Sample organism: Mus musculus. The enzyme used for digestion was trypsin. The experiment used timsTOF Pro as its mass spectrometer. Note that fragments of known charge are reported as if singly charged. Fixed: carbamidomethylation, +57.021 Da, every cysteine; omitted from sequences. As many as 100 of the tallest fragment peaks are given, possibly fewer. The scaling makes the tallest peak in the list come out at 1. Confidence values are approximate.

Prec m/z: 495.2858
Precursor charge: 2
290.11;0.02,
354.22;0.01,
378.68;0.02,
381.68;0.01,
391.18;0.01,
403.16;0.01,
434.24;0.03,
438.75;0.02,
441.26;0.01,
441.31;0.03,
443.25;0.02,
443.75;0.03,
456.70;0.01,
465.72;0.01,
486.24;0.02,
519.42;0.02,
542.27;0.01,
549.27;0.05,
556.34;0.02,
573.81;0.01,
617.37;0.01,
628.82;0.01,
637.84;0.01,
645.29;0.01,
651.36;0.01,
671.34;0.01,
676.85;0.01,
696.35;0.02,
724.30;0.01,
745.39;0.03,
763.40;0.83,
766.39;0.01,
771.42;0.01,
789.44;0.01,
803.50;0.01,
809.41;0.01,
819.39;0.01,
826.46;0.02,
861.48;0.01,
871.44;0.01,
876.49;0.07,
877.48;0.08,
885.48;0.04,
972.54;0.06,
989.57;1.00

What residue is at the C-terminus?
It is lysine (K).

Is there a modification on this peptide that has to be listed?
Yep: hydroxyisobutyrylation on K3.

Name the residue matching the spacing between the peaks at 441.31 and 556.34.
The gap amounts to 115.03; the matching residue is aspartate (D) at residue mass 115.03.

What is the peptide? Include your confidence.
- LIK(+86.04)DWTK (prob. 90%)

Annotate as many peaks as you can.
DWT internal 403.16 | y3 434.24 | y6²⁺ 438.75 | b3 441.31 | IK(+86.04)D internal 443.25 | y4 549.27 | b4 556.34 | y5-H2O 745.39 | y5 763.40 | y6 876.49 | precursor 989.57

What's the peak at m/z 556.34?
At m/z 556.34: b4, corresponding to the first 4 residues (LIKD), charge 1+.

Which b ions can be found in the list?
b3 and b4.

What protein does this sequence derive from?
Sterile alpha motif domain-containing protein 9-like (Samd9l, Q69Z37), residues 10 to 16.

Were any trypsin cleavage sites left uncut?
No.